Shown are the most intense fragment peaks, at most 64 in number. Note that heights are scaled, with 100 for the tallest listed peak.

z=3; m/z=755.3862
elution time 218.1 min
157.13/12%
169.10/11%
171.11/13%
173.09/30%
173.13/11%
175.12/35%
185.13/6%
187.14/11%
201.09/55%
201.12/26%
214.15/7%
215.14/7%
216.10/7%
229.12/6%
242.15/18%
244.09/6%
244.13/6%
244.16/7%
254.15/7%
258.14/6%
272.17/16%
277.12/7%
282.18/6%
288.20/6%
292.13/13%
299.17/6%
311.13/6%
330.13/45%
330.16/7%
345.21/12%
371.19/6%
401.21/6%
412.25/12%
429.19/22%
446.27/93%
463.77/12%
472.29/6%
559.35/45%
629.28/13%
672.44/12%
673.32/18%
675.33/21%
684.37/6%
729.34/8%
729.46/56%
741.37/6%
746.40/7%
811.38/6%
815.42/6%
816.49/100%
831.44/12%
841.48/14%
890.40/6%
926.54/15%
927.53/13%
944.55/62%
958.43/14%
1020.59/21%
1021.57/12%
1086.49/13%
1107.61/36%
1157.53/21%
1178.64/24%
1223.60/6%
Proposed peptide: AEEVAESLEQAYQSGLIGTIR (prob. 99%)
Elemental formula: C97H158N26O36; Monoisotopic mass: 2263.1332 Da; Explained intensity: 73%; Bond coverage: 15 of 20; Order not shown by the fragments: A1-E2, A5-E6, S7-E9, G18-T19
Identified fragments:
ion	m/z
y1	175.12
y2	288.20
y4	446.27
y5	559.35
y6	672.44
y7	729.46
y8	816.49
y9	944.55
y10	1107.61
y11	1178.64
b2	201.09
b3	330.13
b4	429.19
b6	629.28
b9	958.43
b10	1086.49
b11	1157.53
y9-H2O	926.54
y9-NH3	927.53
y9-H2O 2+	463.77
b8-H2O	811.38
a2	173.09
VA internal	171.11
SL-CO internal	173.13
TI-CO internal	187.14
SL internal	201.12
TI internal	215.14
QS internal	216.10
EV internal	229.12
SGL internal	258.14
YQ internal	292.13
ESL internal	330.16
LEQ internal	371.19

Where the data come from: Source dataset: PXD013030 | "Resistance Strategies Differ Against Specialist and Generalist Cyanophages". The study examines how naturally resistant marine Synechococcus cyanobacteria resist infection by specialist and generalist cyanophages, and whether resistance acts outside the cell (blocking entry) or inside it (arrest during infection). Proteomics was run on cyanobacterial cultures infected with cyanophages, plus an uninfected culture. The sample: organism: Synechococcus; treatment: cyanophage infection. The digestion used trypsin. Spectra from Q Exactive, fragmentation method HCD.